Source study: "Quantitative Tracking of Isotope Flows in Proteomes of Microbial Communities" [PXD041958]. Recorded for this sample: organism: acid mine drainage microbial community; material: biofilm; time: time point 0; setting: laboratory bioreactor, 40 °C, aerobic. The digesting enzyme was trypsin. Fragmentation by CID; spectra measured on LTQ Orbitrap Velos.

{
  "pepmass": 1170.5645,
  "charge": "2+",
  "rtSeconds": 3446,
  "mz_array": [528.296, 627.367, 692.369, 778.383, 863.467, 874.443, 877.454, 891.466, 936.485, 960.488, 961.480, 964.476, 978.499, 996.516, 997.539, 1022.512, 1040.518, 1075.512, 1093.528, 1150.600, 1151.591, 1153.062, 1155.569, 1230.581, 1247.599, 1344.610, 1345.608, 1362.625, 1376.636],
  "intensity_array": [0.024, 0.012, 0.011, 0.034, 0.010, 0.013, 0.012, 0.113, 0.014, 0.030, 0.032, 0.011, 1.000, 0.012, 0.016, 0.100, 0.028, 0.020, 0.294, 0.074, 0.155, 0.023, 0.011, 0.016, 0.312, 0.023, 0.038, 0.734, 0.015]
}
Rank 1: LSSGYRVNSPADDPAGYSISQR
Probability correct: 0.60
Fragment matches: [(978.499, "y9"), (1362.625, "b13"), (1247.599, "b12"), (1093.528, "y10"), (1345.608, "b13-NH3"), (961.480, "y9-NH3"), (960.488, "y9-H2O"), (1344.610, "b13-H2O"), (1075.512, "y10-H2O"), (1230.581, "b12-NH3"), (1376.636, "y13"), (936.485, "a9"), (877.454, "b8"), (964.476, "b9")]